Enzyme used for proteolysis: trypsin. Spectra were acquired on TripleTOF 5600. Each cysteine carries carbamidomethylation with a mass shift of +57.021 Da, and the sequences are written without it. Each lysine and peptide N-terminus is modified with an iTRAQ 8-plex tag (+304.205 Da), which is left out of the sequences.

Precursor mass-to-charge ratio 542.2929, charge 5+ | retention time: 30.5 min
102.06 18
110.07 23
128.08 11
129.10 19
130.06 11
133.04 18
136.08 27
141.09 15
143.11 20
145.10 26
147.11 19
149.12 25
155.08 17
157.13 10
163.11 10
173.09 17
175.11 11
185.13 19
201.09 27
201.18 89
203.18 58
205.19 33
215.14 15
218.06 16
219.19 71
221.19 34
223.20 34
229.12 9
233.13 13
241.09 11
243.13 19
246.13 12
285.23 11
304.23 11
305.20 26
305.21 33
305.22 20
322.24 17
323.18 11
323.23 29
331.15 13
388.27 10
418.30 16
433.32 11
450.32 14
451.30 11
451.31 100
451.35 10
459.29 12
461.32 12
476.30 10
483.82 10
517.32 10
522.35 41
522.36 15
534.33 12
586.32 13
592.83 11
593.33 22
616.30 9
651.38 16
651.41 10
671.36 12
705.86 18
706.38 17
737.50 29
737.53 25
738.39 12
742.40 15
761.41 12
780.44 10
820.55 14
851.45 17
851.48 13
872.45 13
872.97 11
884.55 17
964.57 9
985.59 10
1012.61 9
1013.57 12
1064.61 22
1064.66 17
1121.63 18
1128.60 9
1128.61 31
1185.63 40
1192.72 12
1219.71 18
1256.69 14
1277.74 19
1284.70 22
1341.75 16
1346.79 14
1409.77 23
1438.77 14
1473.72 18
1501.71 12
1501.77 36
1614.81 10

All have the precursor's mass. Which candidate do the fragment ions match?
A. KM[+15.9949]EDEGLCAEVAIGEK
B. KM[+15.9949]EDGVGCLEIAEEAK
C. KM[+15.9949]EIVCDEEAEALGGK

Candidate B. b and y ions that find a matching peak: 4 for A, 17 for B and 3 for C.

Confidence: 0.99
Identified fragments: imm(E) 102.06, imm(C(cam)) 133.04, cleaved tag 305.22, y(1) 451.31, y(2) 522.35, b(5) 2+ 593.33, y(3) 651.41, b(7) 2+ 671.36, b(1) 737.50, y(4) 780.44, b(2)-CH4SO 820.55, y(5) 851.48, b(10) 2+ 872.45, b(2) 884.55, y(6) 964.57, a(3) 985.59, b(4) 1128.61, b(5) 1185.63, b(7)-CH4SO 1277.74, b(6) 1284.70, b(7) 1341.75, b(8) 1501.77, b(9) 1614.81